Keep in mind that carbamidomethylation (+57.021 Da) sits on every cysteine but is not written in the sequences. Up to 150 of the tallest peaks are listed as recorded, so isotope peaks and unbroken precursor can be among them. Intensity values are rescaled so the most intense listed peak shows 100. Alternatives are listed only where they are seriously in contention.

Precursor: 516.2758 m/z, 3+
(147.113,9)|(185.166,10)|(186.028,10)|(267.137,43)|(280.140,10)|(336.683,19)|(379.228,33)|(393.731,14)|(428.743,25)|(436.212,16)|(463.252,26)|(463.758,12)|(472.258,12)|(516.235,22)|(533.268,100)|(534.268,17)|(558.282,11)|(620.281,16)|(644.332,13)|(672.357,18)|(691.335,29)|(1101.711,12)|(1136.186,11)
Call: LVHHQGLASAPSSSR [strong, 90%]
Formula: C65H107N23O21
Bonds covered: 5 of 14
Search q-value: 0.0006
Protein match: Mitochondrial glutamate carrier 2 (SLC25A18, A0A6J2CYT3)
Location: 250-264
Measured neutral mass: 1545.806 Da
Matched peaks:
mz,ion
185.17,a2
267.14,y5++
336.68,b6++
428.74,b8++
436.21,y4
463.25,b9-H2O++
463.76,b9-H2O++ isotope
472.26,b9++
533.27,y5
534.27,y5 isotope
672.36,b6
691.34,y7

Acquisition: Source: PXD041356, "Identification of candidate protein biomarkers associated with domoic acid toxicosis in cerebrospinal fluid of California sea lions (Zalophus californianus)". The sample analysed here came from Zalophus californianus. The digesting enzyme was trypsin. What were the spectra measured on? Orbitrap Fusion Lumos.